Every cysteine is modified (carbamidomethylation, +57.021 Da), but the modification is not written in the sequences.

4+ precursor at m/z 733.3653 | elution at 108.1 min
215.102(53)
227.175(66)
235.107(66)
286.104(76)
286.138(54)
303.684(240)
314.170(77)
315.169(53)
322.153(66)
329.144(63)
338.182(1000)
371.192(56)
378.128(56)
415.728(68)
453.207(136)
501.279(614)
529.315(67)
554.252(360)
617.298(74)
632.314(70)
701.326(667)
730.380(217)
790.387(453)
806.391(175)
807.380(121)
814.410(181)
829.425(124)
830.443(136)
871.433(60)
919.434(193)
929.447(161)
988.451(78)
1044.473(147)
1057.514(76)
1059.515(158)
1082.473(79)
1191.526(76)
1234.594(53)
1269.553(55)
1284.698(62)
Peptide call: ILQDKSEQDLLKNDVFDDLFTDYR
Est. probability: 0.90
Not ruled out: n/a
Modifications: none
Chemical formula: C130H200N32O45
Calculated monoisotopic mass: 2929.4345 Da
Error: -0.8 ppm
Intensity explained: 49%
Measured neutral mass: 2929.432 Da
Stretches of unproven order: Q3-D9, L10-V15
Annotated peaks:
215.102(53) (DV internal)
227.175(66) (b2)
235.107(66) (?)
286.104(76) (?)
286.138(54) (?)
303.684(240) (?)
314.170(77) (?)
315.169(53) (?)
322.153(66) (?)
329.144(63) (NDV internal)
338.182(1000) (y2)
371.192(56) (?)
378.128(56) (FDD internal)
415.728(68) (?)
453.207(136) (y3)
501.279(614) (?)
529.315(67) (?)
554.252(360) (y4)
617.298(74) (?)
632.314(70) (?)
701.326(667) (y5)
730.380(217) (?)
790.387(453) (?)
806.391(175) (?)
807.380(121) (?)
814.410(181) (y6)
829.425(124) (?)
830.443(136) (?)
871.433(60) (?)
919.434(193) (b23+++)
929.447(161) (y7)
988.451(78) (?)
1044.473(147) (y8)
1057.514(76) (b9)
1059.515(158) (?)
1082.473(79) (?)
1191.526(76) (y9)
1234.594(53) (?)
1269.553(55) (?)
1284.698(62) (?)
Likely co-fragmented peptide: M(ox)VDGVVLVVDAYEGTMPQTR/3 at m/z 732.70, with y4 = 501.279 | b6 = 617.298 | y5 = 632.314 | b7 = 730.380 | y7 = 790.387

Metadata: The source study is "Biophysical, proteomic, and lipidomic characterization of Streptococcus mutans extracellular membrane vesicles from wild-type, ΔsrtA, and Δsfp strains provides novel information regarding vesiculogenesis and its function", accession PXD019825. The sample was prepared from Streptococcus mutans serotype C. Sample details: material: cytoplasmic membrane; medium: Terleckyj defined medium; genotype: wild type. Digested with trypsin. The mass spectrometer used for acquisition was Q Exactive HF.